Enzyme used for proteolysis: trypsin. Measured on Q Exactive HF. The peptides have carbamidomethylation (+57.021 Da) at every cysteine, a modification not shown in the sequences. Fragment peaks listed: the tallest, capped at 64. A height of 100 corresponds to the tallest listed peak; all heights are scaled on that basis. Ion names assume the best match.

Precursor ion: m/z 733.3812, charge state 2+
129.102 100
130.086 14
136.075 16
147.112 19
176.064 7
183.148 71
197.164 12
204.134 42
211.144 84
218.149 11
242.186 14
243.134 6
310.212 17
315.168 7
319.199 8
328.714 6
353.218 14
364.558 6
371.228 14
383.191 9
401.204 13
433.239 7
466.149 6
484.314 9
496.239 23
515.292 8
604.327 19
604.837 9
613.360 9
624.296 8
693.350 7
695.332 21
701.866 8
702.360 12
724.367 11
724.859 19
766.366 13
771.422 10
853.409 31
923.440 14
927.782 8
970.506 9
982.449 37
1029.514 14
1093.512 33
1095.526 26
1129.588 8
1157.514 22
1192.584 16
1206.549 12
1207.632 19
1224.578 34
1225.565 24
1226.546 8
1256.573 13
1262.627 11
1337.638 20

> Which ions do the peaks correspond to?
y1+ +K at 147.112 | y2+ +G at 204.134 | y4+ +YE at 496.239 | y5+ +Q at 624.296 | y6+ +A at 695.332 | y7+ +A at 766.366 | y8+ +S at 853.409 | y9+ +E at 982.449 | y10+ +L at 1095.526 | y11+ +E at 1224.578 | y12+ +L at 1337.638 | b2+ +KL at 242.186 | b3+ +E at 371.228 | b4+ +L at 484.314 | b5+ +E at 613.360 | b7+ +SA at 771.422 | b9+ +AQ at 970.506 | b11+ +YE at 1262.627 | y1-H2O+ at 129.102 | y1-NH3+ at 130.086 | y3-H2O+ at 315.168 | y11-H2O+ at 1206.549 | b3-H2O+ at 353.218 | parent-H2O++ at 724.367 | parent-NH3++ at 724.859 | int LE at 243.134 | int LESA at 401.204 | immonium Y at 136.075

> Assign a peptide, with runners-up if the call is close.
KLELESAAQYEGK
Confidence in the match: 0.99
Alternatives: n/a
Probable second peptide in the scan: PLVSM[Oxidation]TEM[Oxidation]LNTAK/2 at m/z 733.86, with b2+ at 211.144 | y2+ at 218.149 | b3+ at 310.212 | y3+ at 319.199 | y4+ at 433.239 | y10+ at 1157.514